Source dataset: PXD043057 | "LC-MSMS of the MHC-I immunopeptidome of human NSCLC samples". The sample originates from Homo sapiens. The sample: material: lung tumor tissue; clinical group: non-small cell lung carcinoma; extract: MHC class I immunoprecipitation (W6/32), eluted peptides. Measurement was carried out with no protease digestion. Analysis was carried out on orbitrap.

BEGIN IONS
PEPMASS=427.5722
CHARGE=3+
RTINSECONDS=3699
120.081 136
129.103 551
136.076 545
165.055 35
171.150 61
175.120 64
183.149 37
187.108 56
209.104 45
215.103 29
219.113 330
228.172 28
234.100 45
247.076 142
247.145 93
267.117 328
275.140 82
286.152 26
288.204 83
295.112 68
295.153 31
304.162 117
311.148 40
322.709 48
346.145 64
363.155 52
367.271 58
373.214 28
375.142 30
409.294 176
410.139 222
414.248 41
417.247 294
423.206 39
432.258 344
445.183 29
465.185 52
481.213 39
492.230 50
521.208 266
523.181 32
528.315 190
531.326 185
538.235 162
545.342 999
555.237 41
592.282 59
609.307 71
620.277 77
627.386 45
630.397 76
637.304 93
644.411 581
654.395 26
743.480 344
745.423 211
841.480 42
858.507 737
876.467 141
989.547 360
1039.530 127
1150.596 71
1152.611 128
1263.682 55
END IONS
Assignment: KYMDVVKERI - 0.99
Mods: none
Elemental formula: C57H97N15O16S
Monoisotopic mass: 1279.6958 Da
Precursor error: -0.8 ppm
Matched intensity: 64%
Bond coverage: 8 of 9
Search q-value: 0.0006
Observed mass: 1279.695 Da
Order taken from the database: R9-I10
Fragment assignments:
* 545.342 = y4
* 858.507 = y7
* 644.411 = y5
* 136.076 = immonium Y
* 989.547 = y8
* 743.480 = y6
* 267.117 = int(YM-CO)
* 417.247 = y3
* 521.208 = b4-NH3
* 410.139 = int(YMD)
* 528.315 = y4-NH3
* 538.235 = b4
* 247.076 = int(MD)
* 1152.611 = y9
* 637.304 = b5
* 288.204 = y2
* 275.140 = b2-NH3
* 620.277 = b5-NH3
* 609.307 = a5
* 295.112 = int(YM)
* 346.145 = int(MDV)
* 187.108 = int(DV-CO)
* 322.709 = y5²⁺
* 627.386 = y5-NH3
* 841.480 = y7-NH3
* 414.248 = int(KER)
* 423.206 = b3
* 215.103 = int(DV)
* 228.172 = int(VK)
* 286.152 = int(ER)